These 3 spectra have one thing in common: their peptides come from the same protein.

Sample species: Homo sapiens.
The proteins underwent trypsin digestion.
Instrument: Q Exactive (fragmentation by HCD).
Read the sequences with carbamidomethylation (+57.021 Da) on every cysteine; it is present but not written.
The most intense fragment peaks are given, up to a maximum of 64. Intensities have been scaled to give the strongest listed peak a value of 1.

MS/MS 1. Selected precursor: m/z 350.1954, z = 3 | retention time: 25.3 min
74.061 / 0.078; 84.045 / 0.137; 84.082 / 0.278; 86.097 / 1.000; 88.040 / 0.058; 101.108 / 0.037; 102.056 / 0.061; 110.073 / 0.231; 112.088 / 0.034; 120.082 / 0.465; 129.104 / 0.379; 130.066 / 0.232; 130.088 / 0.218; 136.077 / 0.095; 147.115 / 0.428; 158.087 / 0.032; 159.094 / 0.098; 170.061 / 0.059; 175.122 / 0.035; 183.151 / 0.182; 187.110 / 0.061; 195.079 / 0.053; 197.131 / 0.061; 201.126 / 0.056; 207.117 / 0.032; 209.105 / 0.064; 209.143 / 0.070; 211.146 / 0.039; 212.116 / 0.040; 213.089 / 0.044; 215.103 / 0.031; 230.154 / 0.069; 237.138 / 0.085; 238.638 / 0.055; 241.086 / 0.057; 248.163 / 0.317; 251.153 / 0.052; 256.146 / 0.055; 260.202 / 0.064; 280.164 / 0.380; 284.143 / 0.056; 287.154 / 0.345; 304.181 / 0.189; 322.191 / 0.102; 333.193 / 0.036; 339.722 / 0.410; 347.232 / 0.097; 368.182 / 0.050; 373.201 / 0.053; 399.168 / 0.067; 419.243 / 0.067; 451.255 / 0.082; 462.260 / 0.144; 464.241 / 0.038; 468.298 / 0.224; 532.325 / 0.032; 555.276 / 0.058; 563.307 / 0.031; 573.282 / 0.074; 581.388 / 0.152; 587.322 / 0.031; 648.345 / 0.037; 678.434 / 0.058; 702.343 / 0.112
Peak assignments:
147.12 y1
74.06 y1^2
248.16 y2
347.23 y3
462.26 y4
648.35 y5
373.20 y6^2
451.26 y7^2
304.18 b2
587.32 b4
702.34 b5
129.10 y1-H2O
130.09 y1-NH3
230.15 y2-H2O
287.15 b2-NH3
399.17 int(PWD)
555.28 int(RPWD)
84.08 immonium K-NH3
88.04 immonium D
101.11 immonium K
112.09 immonium R-NH3
120.08 immonium F
159.09 immonium W
Proposed peptide: FRPWDVTK (99%)

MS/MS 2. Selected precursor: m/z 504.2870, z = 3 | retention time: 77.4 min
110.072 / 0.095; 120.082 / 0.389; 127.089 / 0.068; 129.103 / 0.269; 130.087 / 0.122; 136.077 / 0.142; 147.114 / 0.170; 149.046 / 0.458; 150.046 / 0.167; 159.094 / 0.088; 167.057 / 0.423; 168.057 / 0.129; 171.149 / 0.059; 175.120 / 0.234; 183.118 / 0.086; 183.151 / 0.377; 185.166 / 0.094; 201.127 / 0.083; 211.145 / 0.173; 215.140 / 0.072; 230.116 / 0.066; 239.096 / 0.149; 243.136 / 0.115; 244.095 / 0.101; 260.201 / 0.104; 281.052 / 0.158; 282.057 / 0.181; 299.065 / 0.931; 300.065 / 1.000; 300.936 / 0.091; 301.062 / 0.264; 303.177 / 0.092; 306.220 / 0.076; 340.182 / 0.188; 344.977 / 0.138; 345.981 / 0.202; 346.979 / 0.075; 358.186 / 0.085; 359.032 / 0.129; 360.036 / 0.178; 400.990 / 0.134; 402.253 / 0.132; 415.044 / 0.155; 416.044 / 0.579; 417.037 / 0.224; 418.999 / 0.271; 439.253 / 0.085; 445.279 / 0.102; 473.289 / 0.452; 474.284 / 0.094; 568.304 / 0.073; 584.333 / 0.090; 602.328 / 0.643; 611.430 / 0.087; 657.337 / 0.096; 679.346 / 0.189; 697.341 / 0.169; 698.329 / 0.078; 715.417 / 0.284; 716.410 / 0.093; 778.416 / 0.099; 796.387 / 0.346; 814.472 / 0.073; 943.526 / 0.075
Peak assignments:
175.12 y1
303.18 y2
402.25 y3
473.29 y4
602.33 y5
715.42 y6
814.47 y7
943.53 y8
230.12 b3
568.30 b6
697.34 b7
679.35 b7-H2O
778.42 b8-H2O
Proposed peptide: AGTQPLEVLEAVQR (99%)

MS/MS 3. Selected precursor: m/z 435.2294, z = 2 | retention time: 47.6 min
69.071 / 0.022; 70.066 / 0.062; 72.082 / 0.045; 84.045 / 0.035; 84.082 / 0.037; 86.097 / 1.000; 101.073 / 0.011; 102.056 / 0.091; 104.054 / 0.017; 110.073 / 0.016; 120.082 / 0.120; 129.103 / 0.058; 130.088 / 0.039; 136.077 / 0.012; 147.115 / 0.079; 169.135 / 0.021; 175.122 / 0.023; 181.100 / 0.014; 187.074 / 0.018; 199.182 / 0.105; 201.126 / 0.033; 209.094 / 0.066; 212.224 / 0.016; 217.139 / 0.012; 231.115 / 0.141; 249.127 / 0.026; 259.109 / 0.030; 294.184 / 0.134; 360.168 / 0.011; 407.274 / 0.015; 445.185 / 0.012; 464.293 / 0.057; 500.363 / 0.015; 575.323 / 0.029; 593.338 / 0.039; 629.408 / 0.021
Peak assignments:
147.12 y1
294.18 y2
464.29 y4
593.34 y5
129.10 y1-H2O
130.09 y1-NH3
575.32 y5-H2O
259.11 b2-H2O
102.06 a1
249.13 a2
84.05 immonium E-H2O
84.08 immonium K-NH3
86.10 immonium L/I
120.08 immonium F
Proposed peptide: EFEGLFK (95%)

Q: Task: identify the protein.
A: Ubiquitin-like modifier-activating enzyme 1 (UBA1, P22314).

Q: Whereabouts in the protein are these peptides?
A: FRPWDVTK (519-526), EFEGLFK (651-657), AGTQPLEVLEAVQR (680-693).

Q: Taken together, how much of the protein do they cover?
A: The peptides cover 29 of the 1058 residues, i.e. 3%.